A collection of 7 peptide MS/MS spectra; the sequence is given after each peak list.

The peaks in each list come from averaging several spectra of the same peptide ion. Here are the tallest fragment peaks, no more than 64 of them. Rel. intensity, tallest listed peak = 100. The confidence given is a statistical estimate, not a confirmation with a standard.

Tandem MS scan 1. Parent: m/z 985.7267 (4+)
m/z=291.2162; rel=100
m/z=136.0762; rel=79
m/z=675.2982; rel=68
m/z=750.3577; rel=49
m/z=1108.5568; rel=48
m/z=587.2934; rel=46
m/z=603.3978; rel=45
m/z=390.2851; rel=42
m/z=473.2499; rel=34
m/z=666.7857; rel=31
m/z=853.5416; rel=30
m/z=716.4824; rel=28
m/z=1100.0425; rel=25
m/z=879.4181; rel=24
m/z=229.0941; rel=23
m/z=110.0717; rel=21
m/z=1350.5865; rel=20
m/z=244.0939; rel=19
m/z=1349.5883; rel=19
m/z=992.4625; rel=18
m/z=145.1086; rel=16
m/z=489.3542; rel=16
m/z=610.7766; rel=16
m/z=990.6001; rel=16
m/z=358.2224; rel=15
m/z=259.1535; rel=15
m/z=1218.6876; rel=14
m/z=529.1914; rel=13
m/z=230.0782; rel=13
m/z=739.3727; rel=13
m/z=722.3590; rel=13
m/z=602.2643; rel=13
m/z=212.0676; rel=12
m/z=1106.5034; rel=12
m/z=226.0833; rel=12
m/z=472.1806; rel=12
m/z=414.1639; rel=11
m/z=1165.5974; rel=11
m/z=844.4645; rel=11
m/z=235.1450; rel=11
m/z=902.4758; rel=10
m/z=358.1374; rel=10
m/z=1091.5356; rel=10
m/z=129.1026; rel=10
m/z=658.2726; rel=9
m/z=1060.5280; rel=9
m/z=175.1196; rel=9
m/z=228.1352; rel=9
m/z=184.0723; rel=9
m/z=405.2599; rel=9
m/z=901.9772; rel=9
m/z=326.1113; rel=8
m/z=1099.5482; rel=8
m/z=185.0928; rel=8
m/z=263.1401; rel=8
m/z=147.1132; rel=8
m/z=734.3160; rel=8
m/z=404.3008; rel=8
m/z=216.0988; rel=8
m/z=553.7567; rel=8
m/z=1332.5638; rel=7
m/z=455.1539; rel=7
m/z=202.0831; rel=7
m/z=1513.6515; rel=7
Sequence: (+144.10)-NVDNYQNNNEYVIPSNDDNNQINNHHINVVK(+144.10) [0.99]
Modified residues: an iTRAQ 4-plex tag on the N-terminus and an iTRAQ 4-plex tag on K31
Monoisotopic mass: 3938.8776 Da
Fragment annotation: 291.2162 -> y1, 390.2851 -> y2, 489.3542 -> y3, 603.3978 -> y4, 716.4824 -> y5, 853.5416 -> y6, 990.6001 -> y7, 1218.6876 -> y9, 844.4645 -> y13²⁺, 901.9772 -> y14²⁺, 1108.5568 -> y18²⁺, 739.3727 -> y18³⁺, 259.1535 -> b1, 358.2224 -> b2, 473.2499 -> b3, 587.2934 -> b4, 750.3577 -> b5, 992.4625 -> b7, 1106.5034 -> b8, 1349.5883 -> b10, 1099.5482 -> y18-H2O²⁺, 1100.0425 -> y18-NH3²⁺, 1332.5638 -> b10-NH3, 722.3590 -> a5, 184.0723 -> int SN-H2O, 185.0928 -> int PS, 202.0831 -> int SN, 216.0988 -> int NE-CO, 226.0833 -> int NE-H2O, 228.1352 -> int IN, 229.0941 -> int NN, 230.0782 -> int DN, 235.1450 -> int YV-CO, 244.0939 -> int NE, 263.1401 -> int YV, 358.1374 -> int NNE, 414.1639 -> int PSND, 472.1806 -> int NNNE, 529.1914 -> int PSNDD, 110.0717 -> H immonium, 136.0762 -> Y immonium, 145.1086 -> intact tag, 902.4758 -> y14²⁺+i, 1350.5865 -> b10+i

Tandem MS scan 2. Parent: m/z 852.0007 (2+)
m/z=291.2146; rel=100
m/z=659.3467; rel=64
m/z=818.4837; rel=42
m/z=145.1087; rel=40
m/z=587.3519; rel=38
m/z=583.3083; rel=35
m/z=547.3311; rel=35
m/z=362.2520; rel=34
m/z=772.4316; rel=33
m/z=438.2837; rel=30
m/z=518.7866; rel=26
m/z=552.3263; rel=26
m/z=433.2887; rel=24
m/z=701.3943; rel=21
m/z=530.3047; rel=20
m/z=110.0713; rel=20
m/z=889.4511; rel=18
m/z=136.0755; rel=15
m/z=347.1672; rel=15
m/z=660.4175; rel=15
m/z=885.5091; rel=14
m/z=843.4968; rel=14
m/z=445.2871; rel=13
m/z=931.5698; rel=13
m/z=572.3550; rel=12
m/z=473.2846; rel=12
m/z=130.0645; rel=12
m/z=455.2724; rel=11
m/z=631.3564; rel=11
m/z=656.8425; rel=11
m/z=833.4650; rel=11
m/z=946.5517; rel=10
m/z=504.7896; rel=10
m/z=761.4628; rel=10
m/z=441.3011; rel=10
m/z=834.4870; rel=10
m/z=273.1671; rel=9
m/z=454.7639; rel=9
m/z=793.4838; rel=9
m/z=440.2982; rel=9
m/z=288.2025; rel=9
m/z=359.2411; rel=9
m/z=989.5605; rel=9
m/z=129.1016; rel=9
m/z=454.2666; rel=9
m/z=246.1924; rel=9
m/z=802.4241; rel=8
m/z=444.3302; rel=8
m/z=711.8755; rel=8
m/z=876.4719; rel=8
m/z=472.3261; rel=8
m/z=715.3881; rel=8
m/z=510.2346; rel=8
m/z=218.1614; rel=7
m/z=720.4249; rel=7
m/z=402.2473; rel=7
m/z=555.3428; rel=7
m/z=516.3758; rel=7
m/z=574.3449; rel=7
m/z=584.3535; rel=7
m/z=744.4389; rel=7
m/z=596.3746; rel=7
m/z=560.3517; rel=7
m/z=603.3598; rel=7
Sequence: (+144.10)-QSLGELIGTLNAAK(+144.10) [0.99]
Modified residues: an iTRAQ 4-plex tag on the N-terminus and an iTRAQ 4-plex tag on K14
Monoisotopic mass: 1701.9869 Da
Fragment annotation: 291.2146 -> y1, 362.2520 -> y2, 433.2887 -> y3, 547.3311 -> y4, 660.4175 -> y5, 761.4628 -> y6, 818.4837 -> y7, 931.5698 -> y8, 587.3519 -> y10²⁺, 273.1671 -> b1, 473.2846 -> b3, 530.3047 -> b4, 659.3467 -> b5, 772.4316 -> b6, 885.5091 -> b7, 744.4389 -> y6-NH3, 455.2724 -> b3-H2O, 445.2871 -> a3, 631.3564 -> a5, 145.1087 -> intact tag

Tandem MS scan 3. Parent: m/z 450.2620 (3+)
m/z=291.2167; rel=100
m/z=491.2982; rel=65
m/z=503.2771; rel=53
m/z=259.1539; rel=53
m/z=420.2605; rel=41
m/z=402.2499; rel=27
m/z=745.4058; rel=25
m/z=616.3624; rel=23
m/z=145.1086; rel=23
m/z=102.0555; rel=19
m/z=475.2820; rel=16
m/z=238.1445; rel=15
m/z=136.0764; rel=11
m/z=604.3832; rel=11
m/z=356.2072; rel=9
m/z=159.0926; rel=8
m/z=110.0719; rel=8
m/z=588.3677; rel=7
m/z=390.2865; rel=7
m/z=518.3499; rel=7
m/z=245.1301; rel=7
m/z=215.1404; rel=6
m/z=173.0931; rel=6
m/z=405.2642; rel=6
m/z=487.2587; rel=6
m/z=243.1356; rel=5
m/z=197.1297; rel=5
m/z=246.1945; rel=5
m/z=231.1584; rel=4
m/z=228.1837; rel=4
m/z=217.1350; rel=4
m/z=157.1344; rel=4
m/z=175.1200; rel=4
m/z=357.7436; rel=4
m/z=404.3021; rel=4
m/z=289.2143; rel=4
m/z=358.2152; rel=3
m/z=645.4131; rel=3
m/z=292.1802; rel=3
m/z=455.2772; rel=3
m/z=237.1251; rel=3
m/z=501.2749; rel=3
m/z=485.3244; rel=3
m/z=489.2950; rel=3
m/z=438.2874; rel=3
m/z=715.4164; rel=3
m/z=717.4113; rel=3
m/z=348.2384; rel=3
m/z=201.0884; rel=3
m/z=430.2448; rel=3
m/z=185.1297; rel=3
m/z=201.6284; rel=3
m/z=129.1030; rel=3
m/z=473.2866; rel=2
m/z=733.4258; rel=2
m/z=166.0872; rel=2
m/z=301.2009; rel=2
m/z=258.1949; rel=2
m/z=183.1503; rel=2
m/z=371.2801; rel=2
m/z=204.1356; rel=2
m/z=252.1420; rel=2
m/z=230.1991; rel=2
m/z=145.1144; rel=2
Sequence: (+144.10)-NPFLEIAEK(+144.10) [0.99]
Modified residues: an iTRAQ 4-plex tag on the N-terminus and an iTRAQ 4-plex tag on K9
Monoisotopic mass: 1347.7642 Da
Fragment annotation: 291.2167 -> y1, 420.2605 -> y2, 491.2982 -> y3, 604.3832 -> y4, 733.4258 -> y5, 259.1539 -> b1, 356.2072 -> b2, 503.2771 -> b3, 616.3624 -> b4, 745.4058 -> b5, 402.2499 -> y2-H2O, 201.6284 -> y2-H2O²⁺, 473.2866 -> y3-H2O, 715.4164 -> y5-H2O, 358.2152 -> y5-H2O²⁺, 231.1584 -> a1, 475.2820 -> a3, 588.3677 -> a4, 717.4113 -> a5, 157.1344 -> int IA-CO, 173.0931 -> int AE-CO, 185.1297 -> int IA, 201.0884 -> int AE, 215.1404 -> int LE-CO, 217.1350 -> int PF-CO, 243.1356 -> int LE, 245.1301 -> int PF, 487.2587 -> int PFLE, 102.0555 -> E immonium, 145.1086 -> intact tag

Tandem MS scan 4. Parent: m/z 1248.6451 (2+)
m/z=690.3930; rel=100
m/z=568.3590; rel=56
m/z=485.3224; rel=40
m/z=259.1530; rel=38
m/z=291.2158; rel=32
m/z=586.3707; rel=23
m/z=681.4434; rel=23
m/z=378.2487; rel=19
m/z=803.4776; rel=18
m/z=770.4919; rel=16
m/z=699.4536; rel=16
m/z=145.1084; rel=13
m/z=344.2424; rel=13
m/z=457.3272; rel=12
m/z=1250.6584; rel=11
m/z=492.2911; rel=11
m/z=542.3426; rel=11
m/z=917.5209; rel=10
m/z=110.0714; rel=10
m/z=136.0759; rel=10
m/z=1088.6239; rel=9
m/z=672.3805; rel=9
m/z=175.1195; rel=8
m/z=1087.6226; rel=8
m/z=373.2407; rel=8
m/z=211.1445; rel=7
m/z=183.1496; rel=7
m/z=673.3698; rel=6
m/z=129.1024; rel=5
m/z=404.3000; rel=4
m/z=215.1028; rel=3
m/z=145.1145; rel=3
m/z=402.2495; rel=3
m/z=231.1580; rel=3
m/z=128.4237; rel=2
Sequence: (+144.10)-NIITLAC(+57.02)GFC(+57.02)DGLNLPTNSK(+144.10) [0.99]
Modified residues: an iTRAQ 4-plex tag on the N-terminus, carbamidomethylation on C7, carbamidomethylation on C10 and an iTRAQ 4-plex tag on K20
Monoisotopic mass: 2495.2756 Da
Fragment annotation: 291.2158 -> y1, 378.2487 -> y2, 492.2911 -> y3, 690.3930 -> y5, 803.4776 -> y6, 917.5209 -> y7, 1087.6226 -> y9, 259.1530 -> b1, 485.3224 -> b3, 586.3707 -> b4, 699.4536 -> b5, 770.4919 -> b6, 672.3805 -> y5-H2O, 673.3698 -> y5-NH3, 568.3590 -> b4-H2O, 681.4434 -> b5-H2O, 231.1580 -> a1, 344.2424 -> a2, 457.3272 -> a3, 183.1496 -> int LP-CO, 211.1445 -> int LP, 145.1084 -> intact tag, 1088.6239 -> y9+i

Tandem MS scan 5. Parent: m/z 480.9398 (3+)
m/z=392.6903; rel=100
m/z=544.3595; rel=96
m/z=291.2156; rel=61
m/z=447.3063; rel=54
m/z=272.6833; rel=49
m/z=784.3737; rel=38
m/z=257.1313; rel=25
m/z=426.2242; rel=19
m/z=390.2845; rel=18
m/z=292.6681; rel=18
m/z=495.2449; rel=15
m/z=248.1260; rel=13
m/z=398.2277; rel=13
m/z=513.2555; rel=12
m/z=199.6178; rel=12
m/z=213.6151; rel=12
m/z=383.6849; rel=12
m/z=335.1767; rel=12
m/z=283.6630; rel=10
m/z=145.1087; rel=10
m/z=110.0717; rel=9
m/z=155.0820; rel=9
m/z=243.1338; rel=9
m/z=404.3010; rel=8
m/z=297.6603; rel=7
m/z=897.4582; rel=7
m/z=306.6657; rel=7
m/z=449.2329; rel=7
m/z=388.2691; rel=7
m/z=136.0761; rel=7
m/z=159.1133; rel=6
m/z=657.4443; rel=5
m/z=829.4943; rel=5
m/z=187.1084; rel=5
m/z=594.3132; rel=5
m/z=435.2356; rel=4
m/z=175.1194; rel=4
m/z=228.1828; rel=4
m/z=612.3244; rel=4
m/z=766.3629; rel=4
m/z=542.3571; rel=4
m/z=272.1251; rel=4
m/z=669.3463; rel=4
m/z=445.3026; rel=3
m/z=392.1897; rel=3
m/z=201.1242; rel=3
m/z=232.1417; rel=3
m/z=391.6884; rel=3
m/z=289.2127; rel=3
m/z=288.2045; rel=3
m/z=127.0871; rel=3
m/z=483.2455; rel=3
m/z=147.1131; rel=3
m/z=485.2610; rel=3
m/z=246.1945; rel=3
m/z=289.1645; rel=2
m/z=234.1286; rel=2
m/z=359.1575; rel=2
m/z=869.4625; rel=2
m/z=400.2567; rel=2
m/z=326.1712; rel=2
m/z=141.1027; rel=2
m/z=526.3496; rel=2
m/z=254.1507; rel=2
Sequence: (+144.10)-SGHSVGDLPGVK(+144.10) [0.99]
Modified residues: an iTRAQ 4-plex tag on the N-terminus and an iTRAQ 4-plex tag on K12
Monoisotopic mass: 1439.7976 Da
Fragment annotation: 291.2156 -> y1, 390.2845 -> y2, 447.3063 -> y3, 544.3595 -> y4, 272.6833 -> y4²⁺, 657.4443 -> y5, 829.4943 -> y7, 232.1417 -> b1, 289.1645 -> b2, 426.2242 -> b3, 213.6151 -> b3²⁺, 513.2555 -> b4, 257.1313 -> b4²⁺, 612.3244 -> b5, 306.6657 -> b5²⁺, 669.3463 -> b6, 335.1767 -> b6²⁺, 784.3737 -> b7, 392.6903 -> b7²⁺, 897.4582 -> b8, 449.2329 -> b8²⁺, 526.3496 -> y4-H2O, 495.2449 -> b4-H2O, 248.1260 -> b4-H2O²⁺, 594.3132 -> b5-H2O, 297.6603 -> b5-H2O²⁺, 326.1712 -> b6-H2O²⁺, 766.3629 -> b7-H2O, 383.6849 -> b7-H2O²⁺, 398.2277 -> a3, 485.2610 -> a4, 869.4625 -> a8, 127.0871 -> int PG-CO, 155.0820 -> int PG, 159.1133 -> int SV-CO, 187.1084 -> int SV, 254.1507 -> int PGV, 272.1251 -> int VGD, 359.1575 -> int SVGD, 110.0717 -> H immonium, 145.1087 -> intact tag

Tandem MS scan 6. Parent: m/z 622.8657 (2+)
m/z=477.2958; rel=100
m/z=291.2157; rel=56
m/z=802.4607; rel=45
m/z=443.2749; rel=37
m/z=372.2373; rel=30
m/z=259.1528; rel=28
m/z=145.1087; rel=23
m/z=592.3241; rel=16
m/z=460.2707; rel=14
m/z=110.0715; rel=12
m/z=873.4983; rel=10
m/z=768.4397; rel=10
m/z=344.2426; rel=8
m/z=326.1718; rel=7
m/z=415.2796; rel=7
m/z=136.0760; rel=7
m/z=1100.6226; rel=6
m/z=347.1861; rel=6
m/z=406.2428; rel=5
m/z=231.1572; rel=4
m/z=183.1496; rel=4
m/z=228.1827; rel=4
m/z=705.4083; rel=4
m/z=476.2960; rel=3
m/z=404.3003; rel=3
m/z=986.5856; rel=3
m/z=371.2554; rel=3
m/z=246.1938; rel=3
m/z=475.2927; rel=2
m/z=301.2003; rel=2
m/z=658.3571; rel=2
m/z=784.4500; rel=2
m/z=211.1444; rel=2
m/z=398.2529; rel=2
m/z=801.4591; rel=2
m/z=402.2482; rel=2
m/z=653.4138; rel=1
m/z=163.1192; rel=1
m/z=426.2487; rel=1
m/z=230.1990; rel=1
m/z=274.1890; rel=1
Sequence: (+144.10)-NLAPIDWK(+144.10) [0.99]
Modified residues: an iTRAQ 4-plex tag on the N-terminus and an iTRAQ 4-plex tag on K8
Monoisotopic mass: 1243.7168 Da
Fragment annotation: 291.2157 -> y1, 477.2958 -> y2, 592.3241 -> y3, 705.4083 -> y4, 802.4607 -> y5, 873.4983 -> y6, 986.5856 -> y7, 259.1528 -> b1, 372.2373 -> b2, 443.2749 -> b3, 653.4138 -> b5, 768.4397 -> b6, 274.1890 -> y1-NH3, 460.2707 -> y2-NH3, 784.4500 -> y5-H2O, 426.2487 -> b3-NH3, 231.1572 -> a1, 344.2426 -> a2, 415.2796 -> a3, 183.1496 -> int PI-CO, 211.1444 -> int PI, 326.1718 -> int PID, 145.1087 -> intact tag

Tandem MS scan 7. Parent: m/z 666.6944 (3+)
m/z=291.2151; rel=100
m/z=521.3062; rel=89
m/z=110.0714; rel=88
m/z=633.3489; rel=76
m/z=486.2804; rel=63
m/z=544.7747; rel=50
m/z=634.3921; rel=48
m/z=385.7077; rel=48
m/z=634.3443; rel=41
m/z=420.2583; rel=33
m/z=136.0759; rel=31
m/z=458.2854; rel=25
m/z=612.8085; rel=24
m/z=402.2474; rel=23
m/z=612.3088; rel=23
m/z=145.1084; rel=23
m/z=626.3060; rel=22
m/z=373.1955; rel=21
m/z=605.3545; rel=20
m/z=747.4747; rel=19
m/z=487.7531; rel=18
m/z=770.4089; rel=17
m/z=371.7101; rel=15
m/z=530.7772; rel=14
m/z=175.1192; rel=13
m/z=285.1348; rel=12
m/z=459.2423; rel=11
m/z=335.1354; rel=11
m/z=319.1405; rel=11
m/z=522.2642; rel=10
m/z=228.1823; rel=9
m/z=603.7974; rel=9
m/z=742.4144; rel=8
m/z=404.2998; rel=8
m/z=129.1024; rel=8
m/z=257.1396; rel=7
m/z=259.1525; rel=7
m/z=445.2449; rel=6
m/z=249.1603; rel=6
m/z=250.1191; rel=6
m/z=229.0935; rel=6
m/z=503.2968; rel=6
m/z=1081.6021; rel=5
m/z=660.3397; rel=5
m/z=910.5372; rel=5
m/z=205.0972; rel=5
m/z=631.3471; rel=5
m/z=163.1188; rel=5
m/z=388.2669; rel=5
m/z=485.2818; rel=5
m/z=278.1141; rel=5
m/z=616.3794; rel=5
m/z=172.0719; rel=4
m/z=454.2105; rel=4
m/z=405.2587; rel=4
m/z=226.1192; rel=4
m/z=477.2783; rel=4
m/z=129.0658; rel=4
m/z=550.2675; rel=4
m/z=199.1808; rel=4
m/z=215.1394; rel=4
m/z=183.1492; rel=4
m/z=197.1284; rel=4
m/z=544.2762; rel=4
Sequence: (+144.10)-NNLFHFGNYLITEK(+144.10) [0.99]
Modified residues: an iTRAQ 4-plex tag on the N-terminus and an iTRAQ 4-plex tag on K14
Monoisotopic mass: 1997.0614 Da
Fragment annotation: 291.2151 -> y1, 420.2583 -> y2, 521.3062 -> y3, 634.3921 -> y4, 747.4747 -> y5, 910.5372 -> y6, 1081.6021 -> y8, 259.1525 -> b1, 373.1955 -> b2, 486.2804 -> b3, 633.3489 -> b4, 770.4089 -> b5, 385.7077 -> b5²⁺, 459.2423 -> b6²⁺, 487.7531 -> b7²⁺, 544.7747 -> b8²⁺, 626.3060 -> b9²⁺, 402.2474 -> y2-H2O, 503.2968 -> y3-H2O, 616.3794 -> y4-H2O, 458.2854 -> a3, 605.3545 -> a4, 742.4144 -> a5, 172.0719 -> int GN, 197.1284 -> int IT-H2O, 205.0972 -> int FG, 215.1394 -> int IT, 250.1191 -> int NY-CO, 257.1396 -> int FH-CO, 278.1141 -> int NY, 285.1348 -> int FH, 319.1405 -> int FGN, 335.1354 -> int GNY, 110.0714 -> H immonium, 136.0759 -> Y immonium, 145.1084 -> intact tag, 634.3443 -> b4+i

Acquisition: The biological source of the sample is Plasmodium falciparum. MS/MS fragmentation: HCD.